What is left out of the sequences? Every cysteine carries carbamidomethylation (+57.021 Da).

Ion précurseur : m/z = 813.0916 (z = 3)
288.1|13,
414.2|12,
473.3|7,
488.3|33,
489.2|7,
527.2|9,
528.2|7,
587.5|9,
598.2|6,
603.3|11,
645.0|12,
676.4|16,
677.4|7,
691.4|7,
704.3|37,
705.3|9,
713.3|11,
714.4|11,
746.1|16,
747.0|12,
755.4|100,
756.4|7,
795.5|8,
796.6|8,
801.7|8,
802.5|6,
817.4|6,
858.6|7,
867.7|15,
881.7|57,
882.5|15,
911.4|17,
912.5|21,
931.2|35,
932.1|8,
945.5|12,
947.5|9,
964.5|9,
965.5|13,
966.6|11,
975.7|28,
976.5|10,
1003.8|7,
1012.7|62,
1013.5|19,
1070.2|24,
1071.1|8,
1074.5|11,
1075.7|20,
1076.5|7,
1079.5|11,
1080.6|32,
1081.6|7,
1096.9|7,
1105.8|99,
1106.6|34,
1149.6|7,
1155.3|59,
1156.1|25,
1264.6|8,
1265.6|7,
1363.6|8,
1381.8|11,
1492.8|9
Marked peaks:
288.1: y2
488.3: y4
603.3: y5
704.3: y6
945.5: y8
473.3: y8^2
1074.5: y9
587.5: y10^2
645.0: y11^2
746.1: y13^2
881.7: y16^2
931.2: y17^2
1012.7: y18^2
1070.2: y19^2
1105.8: y20^2
1155.3: y21^2
414.2: b4
676.4: b6
947.5: b9
1149.6: b11
1264.6: b12
1363.6: b13
1492.8: b14
867.7: b16^2
975.7: b18^2
1075.7: b20^2
755.4: b21^3
858.6: b16-H2O^2
489.2: y4+i
677.4: b6+i
705.3: y6+i
1265.6: b12+i
Top candidate: KVADYVGTLSDDVEKLTDAELR
Probability: 0.99
Monoisotopic mass: 2436.2384 Da
Error: +6.0 ppm
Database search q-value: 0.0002
Neutral mass: 2436.253 Da

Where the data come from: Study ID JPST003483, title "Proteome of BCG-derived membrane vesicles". Sampled organism(s): Mycobacterium tuberculosis variant bovis BCG. Sample details: strain: BCG; material: membrane vesicles; extract: SDS-PAGE in-gel tryptic digest. The sample was digested using trypsin. Recorded on LTQ Orbitrap Velos Pro. The fragment scans are low resolution (about ±0.5 m/z).